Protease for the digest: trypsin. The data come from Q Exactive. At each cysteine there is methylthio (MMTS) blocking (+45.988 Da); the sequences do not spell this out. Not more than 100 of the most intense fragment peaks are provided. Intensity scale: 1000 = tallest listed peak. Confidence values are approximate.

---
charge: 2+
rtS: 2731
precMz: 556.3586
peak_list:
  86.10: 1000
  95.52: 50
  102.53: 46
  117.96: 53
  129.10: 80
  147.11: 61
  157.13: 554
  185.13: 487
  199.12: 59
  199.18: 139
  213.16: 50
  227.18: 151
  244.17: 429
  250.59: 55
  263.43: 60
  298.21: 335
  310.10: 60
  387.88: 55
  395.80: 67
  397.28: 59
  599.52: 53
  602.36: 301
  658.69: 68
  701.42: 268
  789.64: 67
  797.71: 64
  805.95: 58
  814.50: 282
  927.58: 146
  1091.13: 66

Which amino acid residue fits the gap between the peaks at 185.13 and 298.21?
A residue mass of 113.08, that of leucine or isoleucine (L/I), matches the observed gap of 113.08.

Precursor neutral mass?
The calculation (m/z − 1.00728) × 2 returns 1110.703 Da.

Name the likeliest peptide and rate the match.
#1 AIILVGSTLPK (99%)

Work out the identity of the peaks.
147.11 -> y1; 244.17 -> y2; 602.36 -> y6; 701.42 -> y7; 814.50 -> y8; 927.58 -> y9; 185.13 -> b2; 298.21 -> b3; 129.10 -> y1-H2O; 157.13 -> a2; 199.18 -> II-CO internal; 213.16 -> LV internal; 227.18 -> II internal; 86.10 -> L/I immonium

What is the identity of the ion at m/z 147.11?
m/z 147.11 is y1: the last residue (K), charge 1+.

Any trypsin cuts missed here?
Zero.

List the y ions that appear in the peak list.
y1, y2, y6, y7, y8 and y9.

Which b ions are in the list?
b2 and b3.